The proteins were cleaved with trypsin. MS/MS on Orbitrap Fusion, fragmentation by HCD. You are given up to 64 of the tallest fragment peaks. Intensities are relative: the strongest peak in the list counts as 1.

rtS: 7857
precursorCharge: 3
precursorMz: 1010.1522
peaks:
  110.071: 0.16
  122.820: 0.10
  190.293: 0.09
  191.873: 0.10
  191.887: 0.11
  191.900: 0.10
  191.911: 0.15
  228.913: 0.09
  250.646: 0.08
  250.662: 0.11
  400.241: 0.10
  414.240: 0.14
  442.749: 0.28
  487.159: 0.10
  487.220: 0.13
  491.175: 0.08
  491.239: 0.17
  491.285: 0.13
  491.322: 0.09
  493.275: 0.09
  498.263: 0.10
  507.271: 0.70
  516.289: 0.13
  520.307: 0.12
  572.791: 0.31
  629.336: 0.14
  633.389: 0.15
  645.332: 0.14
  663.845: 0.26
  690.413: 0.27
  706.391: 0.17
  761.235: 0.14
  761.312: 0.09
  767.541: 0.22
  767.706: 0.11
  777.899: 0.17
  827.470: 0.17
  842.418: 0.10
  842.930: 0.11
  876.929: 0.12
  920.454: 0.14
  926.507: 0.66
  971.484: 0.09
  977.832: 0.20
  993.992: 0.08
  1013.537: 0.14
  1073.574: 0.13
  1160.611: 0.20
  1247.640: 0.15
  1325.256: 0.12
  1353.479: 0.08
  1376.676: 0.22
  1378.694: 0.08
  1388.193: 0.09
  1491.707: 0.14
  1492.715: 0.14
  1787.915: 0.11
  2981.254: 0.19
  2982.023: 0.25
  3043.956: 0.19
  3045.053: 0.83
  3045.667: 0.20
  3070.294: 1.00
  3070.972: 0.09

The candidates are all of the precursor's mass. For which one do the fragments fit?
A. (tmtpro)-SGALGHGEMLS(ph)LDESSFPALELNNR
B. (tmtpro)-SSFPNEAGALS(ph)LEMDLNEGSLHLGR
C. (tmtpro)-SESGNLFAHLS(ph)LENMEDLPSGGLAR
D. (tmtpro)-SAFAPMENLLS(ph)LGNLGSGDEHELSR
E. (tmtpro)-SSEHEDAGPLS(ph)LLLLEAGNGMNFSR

A, that is, (tmtpro)-SGALGHGEMLS(ph)LDESSFPALELNNR. Count the b and y ions that match: 18 for A, 0 for B, 1 for C, 0 for D and 0 for E.

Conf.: confident, 99%
Assignments:
m/z 110.071: Imm-H
m/z 414.240: b6^2
m/z 442.749: b7^2
m/z 498.263: b8-H2O^2
m/z 507.271: b8^2
m/z 516.289: y4
m/z 520.307: b3
m/z 572.791: b9^2
m/z 629.336: b10^2
m/z 633.389: b4
m/z 645.332: y5
m/z 663.845: b11-H3PO4^2
m/z 690.413: b5
m/z 777.899: b13-H3PO4^2
m/z 827.470: b6
m/z 842.418: b14-H3PO4^2
m/z 926.507: y8
m/z 1013.537: b8
m/z 1073.574: y9
m/z 1160.611: y10
m/z 1247.640: y11
m/z 1376.676: y12
m/z 1378.694: b24-H3PO4^2
m/z 1491.707: y13
m/z 1492.715: y13 isotope